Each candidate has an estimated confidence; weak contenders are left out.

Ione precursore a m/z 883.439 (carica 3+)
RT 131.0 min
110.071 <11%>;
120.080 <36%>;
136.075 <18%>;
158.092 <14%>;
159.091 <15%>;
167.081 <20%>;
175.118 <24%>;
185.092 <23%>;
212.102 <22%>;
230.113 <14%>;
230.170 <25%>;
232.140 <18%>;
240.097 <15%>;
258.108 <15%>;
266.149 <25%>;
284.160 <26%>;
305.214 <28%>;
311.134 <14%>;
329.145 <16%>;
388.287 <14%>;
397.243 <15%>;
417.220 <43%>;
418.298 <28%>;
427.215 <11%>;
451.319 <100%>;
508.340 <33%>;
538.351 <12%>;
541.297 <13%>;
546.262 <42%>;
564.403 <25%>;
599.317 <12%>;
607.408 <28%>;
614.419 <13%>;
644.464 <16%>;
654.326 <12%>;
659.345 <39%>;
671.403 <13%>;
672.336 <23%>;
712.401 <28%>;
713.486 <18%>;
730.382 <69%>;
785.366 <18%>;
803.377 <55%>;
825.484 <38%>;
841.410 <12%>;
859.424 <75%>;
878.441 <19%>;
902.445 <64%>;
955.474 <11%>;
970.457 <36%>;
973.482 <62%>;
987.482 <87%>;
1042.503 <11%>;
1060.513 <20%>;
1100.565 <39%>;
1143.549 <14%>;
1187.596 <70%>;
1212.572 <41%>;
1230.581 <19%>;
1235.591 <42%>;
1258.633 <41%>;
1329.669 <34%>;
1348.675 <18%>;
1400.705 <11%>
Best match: PSVLGSMMVASTSAAASLQEALENAGR
Assignment confidence: almost certain, 99%
Molecular formula: C109H186N32O40S2 | Calculated monoisotopic mass: 2647.2946 Da | Cleavages seen: 22 of 26 | Protein: Nuclear pore complex protein Nup155 (Nup155, Q99P88) | Neutral mass: 2647.295 Da | Residues whose order the peaks leave open: P1-S2, G5-S6, T12-S13, N24-A25
Labelled peaks: y1-NH3 at 158.092, b2-H2O at 167.081, y1 at 175.118, b2 at 185.092, internal SAA-H2O at 212.102, internal SAA at 230.113, y2 at 232.140, internal QE-H2O at 240.097, internal QE at 258.108, b3-H2O at 266.149, b3 at 284.160, internal QEA-H2O at 311.134, internal QEA at 329.145, b4 at 397.243, y4 at 417.220, b6 at 541.297, y5 at 546.262, b7-H2O at 654.326, y6 at 659.345, b7 at 672.336, y7 at 730.382, b8-H2O at 785.366, b8 at 803.377, y8-H2O at 841.410, y8 at 859.424, b9 at 902.445, b10-H2O at 955.474, y9-NH3 at 970.457, b10 at 973.482, y9 at 987.482, b11-H2O at 1042.503, b11 at 1060.513, y10 at 1100.565, b12-H2O at 1143.549, y11 at 1187.596, b13-H2O at 1230.581, y12 at 1258.633, y13 at 1329.669, y14 at 1400.705

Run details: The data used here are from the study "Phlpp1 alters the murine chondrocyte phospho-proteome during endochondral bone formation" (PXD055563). organism=Mus musculus. Recorded for this sample: material: chondrocytes; extract: total protein (unenriched); fraction: 01. Digest: trypsin. The experiment used Orbitrap Fusion Lumos as its mass spectrometer.